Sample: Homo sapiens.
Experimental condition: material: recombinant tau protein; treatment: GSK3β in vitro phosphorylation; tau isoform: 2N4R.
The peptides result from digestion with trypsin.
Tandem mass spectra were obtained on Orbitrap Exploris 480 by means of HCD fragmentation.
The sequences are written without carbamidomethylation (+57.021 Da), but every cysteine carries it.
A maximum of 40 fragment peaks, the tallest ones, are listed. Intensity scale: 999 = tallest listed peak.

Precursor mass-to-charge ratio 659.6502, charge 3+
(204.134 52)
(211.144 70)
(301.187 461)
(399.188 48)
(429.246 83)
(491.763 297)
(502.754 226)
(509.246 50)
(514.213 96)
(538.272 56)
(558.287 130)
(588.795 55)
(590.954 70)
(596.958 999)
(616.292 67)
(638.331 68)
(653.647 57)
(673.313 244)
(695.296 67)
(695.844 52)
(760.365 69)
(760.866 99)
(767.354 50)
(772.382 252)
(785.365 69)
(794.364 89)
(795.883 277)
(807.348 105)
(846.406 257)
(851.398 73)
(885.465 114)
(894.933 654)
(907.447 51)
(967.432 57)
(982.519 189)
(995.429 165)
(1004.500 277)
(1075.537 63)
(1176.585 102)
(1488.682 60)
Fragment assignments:
204.134 → y2
301.187 → y3
429.246 → y5
558.287 → y6
695.296 → y7
794.364 → y8
907.447 → y9
1004.500 → y10
502.754 → y10^2
1075.537 → y11
538.272 → y11^2
1176.585 → y12
588.795 → y12^2
638.331 → y13^2
695.844 → y14^2
760.365 → y15^2
795.883 → y16^2
846.406 → y17^2
894.933 → y18^2
596.958 → y18^3
653.647 → prec-18^3
211.144 → int. PL
399.188 → int. PTAE
514.213 → int. PTAED
760.866 → y15^2 M+1
ID: STPTAEDVTAPLVDEGAPGK, carrying a sodium ion in place of a proton (+21.982 Da) at an undetermined site
Conf.: 0.90
Species: Homo sapiens; Measured neutral mass: 1975.929 Da